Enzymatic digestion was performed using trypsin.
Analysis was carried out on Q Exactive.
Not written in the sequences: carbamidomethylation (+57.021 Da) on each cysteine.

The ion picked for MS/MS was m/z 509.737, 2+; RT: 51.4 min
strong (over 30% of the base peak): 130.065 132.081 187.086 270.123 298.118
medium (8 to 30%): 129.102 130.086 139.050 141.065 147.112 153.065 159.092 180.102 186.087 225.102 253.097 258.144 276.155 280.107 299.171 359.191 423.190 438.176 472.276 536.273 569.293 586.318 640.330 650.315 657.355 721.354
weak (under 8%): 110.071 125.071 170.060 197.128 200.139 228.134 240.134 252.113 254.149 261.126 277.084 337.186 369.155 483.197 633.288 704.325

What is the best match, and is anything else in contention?
(-17.03)-QWANLM(+15.99)EK, 99%

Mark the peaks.
270.123 -> a2; 298.118 -> b2; 280.107 -> b2-H2O; 423.190 -> y3; 129.102 -> y1-H2O; 258.144 -> y2-H2O; 186.087 -> AN internal; 359.191 -> y3-CH4SO; 276.155 -> y2; 147.112 -> y1; 536.273 -> y4; 657.355 -> y6-CH4SO; 586.318 -> y5-CH4SO; 472.276 -> y4-CH4SO; 721.354 -> y6; 650.315 -> y5; 130.086 -> y1-NH3; 159.092 -> imm. W; 299.171 -> ANL internal; 277.084 -> M(+15.99)E internal; 704.325 -> y6-NH3; 228.134 -> NL internal; 200.139 -> NL-CO internal; 633.288 -> y5-NH3; 369.155 -> b3; 261.126 -> LM(+15.99) internal; 483.197 -> b4

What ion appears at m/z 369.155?
mz=369.155; ion=b3; description=the first 3 residues (QWA), charge 1+

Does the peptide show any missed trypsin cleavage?
None were missed.

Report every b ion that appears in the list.
b2, b3 and b4.

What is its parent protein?
Apolipoprotein E (Apoe, P08226), residues 285 to 292.